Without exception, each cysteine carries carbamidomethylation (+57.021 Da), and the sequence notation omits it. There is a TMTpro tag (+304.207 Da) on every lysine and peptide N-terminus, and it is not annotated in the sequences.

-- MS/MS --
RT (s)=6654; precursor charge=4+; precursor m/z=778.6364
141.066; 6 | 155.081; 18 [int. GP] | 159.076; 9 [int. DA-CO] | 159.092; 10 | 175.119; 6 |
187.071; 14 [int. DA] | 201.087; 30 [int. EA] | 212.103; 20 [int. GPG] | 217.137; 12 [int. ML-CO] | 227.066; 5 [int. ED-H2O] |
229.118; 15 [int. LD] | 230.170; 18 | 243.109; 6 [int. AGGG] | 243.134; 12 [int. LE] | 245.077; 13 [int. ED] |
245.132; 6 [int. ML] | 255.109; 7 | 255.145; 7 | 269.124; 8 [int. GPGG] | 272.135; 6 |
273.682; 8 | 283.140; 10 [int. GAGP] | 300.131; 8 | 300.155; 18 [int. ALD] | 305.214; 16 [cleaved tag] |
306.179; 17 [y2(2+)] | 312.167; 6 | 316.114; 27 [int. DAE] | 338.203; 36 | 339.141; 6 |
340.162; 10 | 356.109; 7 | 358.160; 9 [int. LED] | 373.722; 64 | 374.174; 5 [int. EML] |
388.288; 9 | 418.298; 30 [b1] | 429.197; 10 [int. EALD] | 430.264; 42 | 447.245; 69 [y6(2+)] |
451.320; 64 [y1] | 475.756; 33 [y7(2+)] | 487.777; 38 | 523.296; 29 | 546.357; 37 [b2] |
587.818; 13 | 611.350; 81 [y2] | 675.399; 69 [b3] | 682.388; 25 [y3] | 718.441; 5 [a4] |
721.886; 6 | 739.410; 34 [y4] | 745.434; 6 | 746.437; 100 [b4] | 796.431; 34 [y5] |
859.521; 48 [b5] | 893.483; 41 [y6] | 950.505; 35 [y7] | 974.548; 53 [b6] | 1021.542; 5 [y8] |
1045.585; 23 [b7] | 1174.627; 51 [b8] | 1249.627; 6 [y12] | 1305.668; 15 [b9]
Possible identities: {"LQEALDAEMLEDEAGGGGAGPGGACK": 0.99}
Modifications: only the fixed ones
Formula: C117[13C]14H213N31[15N]4O47S2
Calculated monoisotopic mass: 3110.5146 Da
Mass error: +0.6 ppm
Intensity explained: 77%
From protein: Heterogeneous nuclear ribonucleoprotein U-like protein 2 (HNRNPUL2, Q1KMD3)
Residues: 33-58
Precursor neutral mass: 3110.516 Da
Stretches of unproven order: L10-A14

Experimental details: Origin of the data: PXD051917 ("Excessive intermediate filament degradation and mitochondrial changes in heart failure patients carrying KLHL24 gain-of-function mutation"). The sample comes from Homo sapiens. Enzyme used for proteolysis: trypsin. MS2 spectra: HCD, acquired on Orbitrap Exploris 480.